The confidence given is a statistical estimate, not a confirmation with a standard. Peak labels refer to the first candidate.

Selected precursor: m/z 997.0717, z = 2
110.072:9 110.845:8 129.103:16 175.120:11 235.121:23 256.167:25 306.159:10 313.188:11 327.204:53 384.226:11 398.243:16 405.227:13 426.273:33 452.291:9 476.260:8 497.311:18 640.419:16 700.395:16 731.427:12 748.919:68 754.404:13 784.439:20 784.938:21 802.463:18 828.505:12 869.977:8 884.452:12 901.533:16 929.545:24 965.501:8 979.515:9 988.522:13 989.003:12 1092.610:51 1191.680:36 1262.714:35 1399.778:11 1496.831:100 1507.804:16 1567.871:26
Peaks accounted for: 175.120 = y1 | 640.419 = y6 | 828.505 = y8 | 929.545 = y9 | 1092.610 = y10 | 1191.680 = y11 | 1262.714 = y12 | 1399.778 = y13 | 700.395 = y13^2+ | 1496.831 = y14 | 748.919 = y14^2+ | 1567.871 = y15 | 784.439 = y15^2+ | 256.167 = b3 | 327.204 = b4 | 426.273 = b5 | 497.311 = b6 | 731.427 = b8 | 802.463 = b9 | 901.533 = b10 | 235.121 = int. PH | 306.159 = int. APH | 405.227 = int. VAPH | 110.072 = H immonium | 784.938 = y15^2+ 13C
Peptide: AALAVAPHAVYTSTPAILAR (prob. 99%)
Molecular formula: C91H149N25O25
Precursor error: +6.6 ppm
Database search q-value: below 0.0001
Protein match: 5-methylthioadenosine/S-adenosylhomocysteine deaminase (mtaD, Q72B14)
Residues: 184-203
Species: Nitratidesulfovibrio vulgaris
Residues the ladder does not order: A1-L3, S13-T14, P15-A19

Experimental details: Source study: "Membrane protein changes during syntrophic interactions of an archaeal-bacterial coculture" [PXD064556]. The study's record names Nitratidesulfovibrio vulgaris str. Hildenborough and Methanococcus maripaludis S2. The sample: material: whole cells; medium: CCMA medium, anaerobic, 37 °C; time: stationary phase. Protein cleavage by trypsin. Instrument: Orbitrap Exploris 480 (fragmentation by HCD).